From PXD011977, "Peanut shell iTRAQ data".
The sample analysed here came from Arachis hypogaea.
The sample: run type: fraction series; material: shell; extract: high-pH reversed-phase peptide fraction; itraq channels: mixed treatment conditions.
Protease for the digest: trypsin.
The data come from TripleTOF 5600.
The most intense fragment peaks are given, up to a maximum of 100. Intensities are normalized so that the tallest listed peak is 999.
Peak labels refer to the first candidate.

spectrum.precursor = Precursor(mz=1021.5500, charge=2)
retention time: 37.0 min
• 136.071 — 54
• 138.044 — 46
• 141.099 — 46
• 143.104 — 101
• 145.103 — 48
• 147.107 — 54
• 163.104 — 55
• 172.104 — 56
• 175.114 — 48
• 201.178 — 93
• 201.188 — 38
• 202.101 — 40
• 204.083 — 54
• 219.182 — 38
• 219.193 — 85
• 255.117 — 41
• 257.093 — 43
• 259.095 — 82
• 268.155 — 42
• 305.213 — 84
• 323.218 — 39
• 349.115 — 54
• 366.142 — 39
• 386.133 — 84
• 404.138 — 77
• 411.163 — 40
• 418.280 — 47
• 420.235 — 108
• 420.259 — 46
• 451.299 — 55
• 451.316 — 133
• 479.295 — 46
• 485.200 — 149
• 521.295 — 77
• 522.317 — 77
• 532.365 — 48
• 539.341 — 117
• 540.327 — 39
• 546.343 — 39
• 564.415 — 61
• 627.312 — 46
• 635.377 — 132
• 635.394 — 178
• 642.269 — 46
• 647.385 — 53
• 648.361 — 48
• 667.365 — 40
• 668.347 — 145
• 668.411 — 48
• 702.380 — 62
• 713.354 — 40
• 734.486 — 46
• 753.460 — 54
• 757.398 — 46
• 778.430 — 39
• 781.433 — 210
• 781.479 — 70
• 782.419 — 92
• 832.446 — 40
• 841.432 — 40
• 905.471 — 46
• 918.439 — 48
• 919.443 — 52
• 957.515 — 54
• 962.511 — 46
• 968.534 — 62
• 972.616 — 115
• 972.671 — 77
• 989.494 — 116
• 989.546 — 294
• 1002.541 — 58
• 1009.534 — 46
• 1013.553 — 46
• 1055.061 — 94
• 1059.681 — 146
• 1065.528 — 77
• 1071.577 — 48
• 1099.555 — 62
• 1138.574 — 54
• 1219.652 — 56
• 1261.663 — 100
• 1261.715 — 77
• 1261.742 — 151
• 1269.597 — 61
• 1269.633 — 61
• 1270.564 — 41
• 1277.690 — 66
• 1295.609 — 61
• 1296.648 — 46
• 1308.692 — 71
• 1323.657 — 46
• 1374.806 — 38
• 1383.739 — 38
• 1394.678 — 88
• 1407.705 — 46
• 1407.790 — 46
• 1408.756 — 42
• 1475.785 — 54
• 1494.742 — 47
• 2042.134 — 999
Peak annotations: tag ion = 305.213 | b1 = 420.235 | y1 = 451.316 | b2 = 521.295 | y3 = 635.394 | b3 = 668.347 | b4 = 781.433 | b6 = 1009.534 | b7 = 1138.574 | y9 = 1261.715 | b9 = 1308.692 | y10 = 1374.806 | parent = 2042.134
ID: (itraq8)-DTFLPMELGVPSK(itraq8) (90%)
Chemical formula: C79[13C]14H152N20[15N]2O26S | Mass error: -25.7 ppm | Intensity explained: 29% | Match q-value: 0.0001